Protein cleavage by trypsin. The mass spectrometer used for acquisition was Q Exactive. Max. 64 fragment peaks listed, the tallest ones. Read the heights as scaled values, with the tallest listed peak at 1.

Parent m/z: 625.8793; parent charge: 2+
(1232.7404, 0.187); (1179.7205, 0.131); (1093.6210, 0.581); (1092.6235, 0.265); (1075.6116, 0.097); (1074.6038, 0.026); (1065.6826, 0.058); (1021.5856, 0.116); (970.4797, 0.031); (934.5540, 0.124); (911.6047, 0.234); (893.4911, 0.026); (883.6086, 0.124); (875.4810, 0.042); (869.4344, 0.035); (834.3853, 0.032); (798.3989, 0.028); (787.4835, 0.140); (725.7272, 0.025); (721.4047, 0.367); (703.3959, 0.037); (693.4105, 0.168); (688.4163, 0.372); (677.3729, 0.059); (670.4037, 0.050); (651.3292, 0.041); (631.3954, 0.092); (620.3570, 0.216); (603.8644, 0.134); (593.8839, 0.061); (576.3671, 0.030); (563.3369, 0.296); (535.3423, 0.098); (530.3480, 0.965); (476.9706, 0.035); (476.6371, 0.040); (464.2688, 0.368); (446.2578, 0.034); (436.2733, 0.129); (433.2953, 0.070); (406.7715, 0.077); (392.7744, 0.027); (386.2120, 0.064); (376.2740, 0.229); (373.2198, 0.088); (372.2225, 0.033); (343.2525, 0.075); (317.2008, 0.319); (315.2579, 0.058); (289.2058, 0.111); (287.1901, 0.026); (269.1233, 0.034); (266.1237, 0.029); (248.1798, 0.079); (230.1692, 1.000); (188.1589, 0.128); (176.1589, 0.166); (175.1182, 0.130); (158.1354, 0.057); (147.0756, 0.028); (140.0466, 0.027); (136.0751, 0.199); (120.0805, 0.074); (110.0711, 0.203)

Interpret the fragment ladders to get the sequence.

With m/z 625.8793 and charge 2+, the precursor has a neutral mass of 1249.744 Da.

The y series goes from the C-terminus, and its starting value is water plus a proton (19.018):
y1 376.2740: +357.2562 = K(+229.16)
y2 433.2953: +57.0213 = G
y3 530.3480: +97.0527 = P
y4 631.3954: +101.0474 = T
y5 688.4163: +57.0209 = G
y6 787.4835: +99.0672 = V
y7 934.5540: +147.0705 = F
Remainder from the last y ion to MH+: 316.20 = S with the terminal +229.16

b ladder as read from the N-terminus, with a proton (1.007) as the base:
b1 317.2008: +316.1935 = S with the terminal +229.16
b2 464.2688: +147.0680 = F
b3 563.3369: +99.0681 = V
b4 620.3570: +57.0201 = G
b5 721.4047: +101.0477 = T
b7 875.4810: +154.0763 = a gap consistent with G + P
From the final b ion to the full peptide (MH+, water subtracted): 357.26 = K(+229.16)

The peptide that matches is [TMT6plex]-SFVGTPGK[TMT6plex], with a calculated mass of 1249.744 Da.

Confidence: 0.99
Assigned peaks: cleaved tag (230.1692); y3 (530.3480); y5 (688.4163); b2 (464.2688); b5 (721.4047); b1 (317.2008); b3 (563.3369); y1 (376.2740); b4 (620.3570); a5 (693.4105); y6 (787.4835); a2 (436.2733); y7 (934.5540); a1 (289.2058); a3 (535.3423); y4 (631.3954); imm(F) (120.0805); y2 (433.2953); y5-H2O (670.4037); b7 (875.4810); b5-H2O (703.3959); b2-H2O (446.2578)